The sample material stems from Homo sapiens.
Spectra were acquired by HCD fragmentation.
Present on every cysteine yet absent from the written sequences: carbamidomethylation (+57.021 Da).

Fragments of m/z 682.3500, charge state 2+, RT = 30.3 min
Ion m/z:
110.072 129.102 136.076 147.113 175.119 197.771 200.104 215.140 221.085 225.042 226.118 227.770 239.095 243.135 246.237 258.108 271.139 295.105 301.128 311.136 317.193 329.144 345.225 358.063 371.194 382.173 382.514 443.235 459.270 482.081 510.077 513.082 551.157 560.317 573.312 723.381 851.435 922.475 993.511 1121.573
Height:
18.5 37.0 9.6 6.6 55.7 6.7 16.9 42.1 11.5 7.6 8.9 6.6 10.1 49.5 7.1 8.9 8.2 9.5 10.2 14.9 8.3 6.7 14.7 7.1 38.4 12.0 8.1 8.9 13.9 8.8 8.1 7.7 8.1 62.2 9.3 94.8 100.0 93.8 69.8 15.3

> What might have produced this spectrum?
IEQAAQYTNAVR
Estimated confidence: 90%

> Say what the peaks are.
136.08 = imm Y | 175.12 = y1 | 200.10 = int(QA) | 215.14 = a2 | 243.14 = b2 | 258.11 = int(EQ) | 271.14 = int(QAA) | 311.14 = int(EQA-H2O) | 329.14 = int(EQA) | 345.23 = y3 | 371.19 = b3 | 459.27 = y4 | 560.32 = y5 | 723.38 = y6 | 851.44 = y7 | 922.48 = y8 | 993.51 = y9 | 1121.57 = y10

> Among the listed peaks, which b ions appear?
b2 and b3.